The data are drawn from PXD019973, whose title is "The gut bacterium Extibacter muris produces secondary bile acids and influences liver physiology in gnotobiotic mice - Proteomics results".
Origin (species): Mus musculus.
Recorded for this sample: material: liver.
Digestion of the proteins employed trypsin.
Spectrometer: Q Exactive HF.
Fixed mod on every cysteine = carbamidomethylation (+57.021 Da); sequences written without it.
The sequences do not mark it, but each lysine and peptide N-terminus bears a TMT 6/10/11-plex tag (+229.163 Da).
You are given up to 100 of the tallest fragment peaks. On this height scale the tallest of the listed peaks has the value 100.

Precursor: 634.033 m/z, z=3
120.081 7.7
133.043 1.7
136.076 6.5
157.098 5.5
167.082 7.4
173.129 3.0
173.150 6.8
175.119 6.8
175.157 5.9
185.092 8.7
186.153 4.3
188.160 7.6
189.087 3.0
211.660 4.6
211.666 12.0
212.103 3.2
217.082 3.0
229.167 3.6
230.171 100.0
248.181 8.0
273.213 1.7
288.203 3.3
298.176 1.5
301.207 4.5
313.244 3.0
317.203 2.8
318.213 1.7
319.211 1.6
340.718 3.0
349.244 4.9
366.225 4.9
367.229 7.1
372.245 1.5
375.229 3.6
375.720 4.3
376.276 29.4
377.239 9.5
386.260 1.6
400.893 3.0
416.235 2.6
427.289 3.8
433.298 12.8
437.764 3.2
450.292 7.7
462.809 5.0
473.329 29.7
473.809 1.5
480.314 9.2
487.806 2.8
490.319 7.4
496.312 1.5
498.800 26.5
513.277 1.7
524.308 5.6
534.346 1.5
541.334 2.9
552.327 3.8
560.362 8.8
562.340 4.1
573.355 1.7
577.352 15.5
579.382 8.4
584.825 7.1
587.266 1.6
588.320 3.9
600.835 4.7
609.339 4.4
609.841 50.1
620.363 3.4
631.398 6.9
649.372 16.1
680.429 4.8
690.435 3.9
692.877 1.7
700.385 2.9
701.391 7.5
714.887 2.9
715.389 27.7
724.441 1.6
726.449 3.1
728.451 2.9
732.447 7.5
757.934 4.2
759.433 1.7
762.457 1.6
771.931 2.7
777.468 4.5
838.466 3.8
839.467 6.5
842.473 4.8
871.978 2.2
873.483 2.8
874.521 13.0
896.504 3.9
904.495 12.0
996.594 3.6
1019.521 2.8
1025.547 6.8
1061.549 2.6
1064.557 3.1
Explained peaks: [(230.17, "tag ion"), (376.28, "y1"), (649.37, "y4"), (433.30, "y2"), (480.31, "b2"), (579.38, "b3"), (367.23, "b1"), (1025.55, "b7"), (680.43, "b4"), (562.34, "y3"), (896.50, "b6"), (375.23, "b5-H2O++"), (340.72, "b4++"), (513.28, "b7++"), (762.46, "y5")]
Hits:
#1 HLVTSEELISEGK (0.99)
Share of listed intensity explained: 30% | Bond coverage: 11 of 12 | Protein: ADP-sugar pyrophosphatase (Nudt5, Q9JKX6) | Organism: Mus musculus | Observed mass: 1899.077 Da | Order not fixed by the main ion series: S5-E6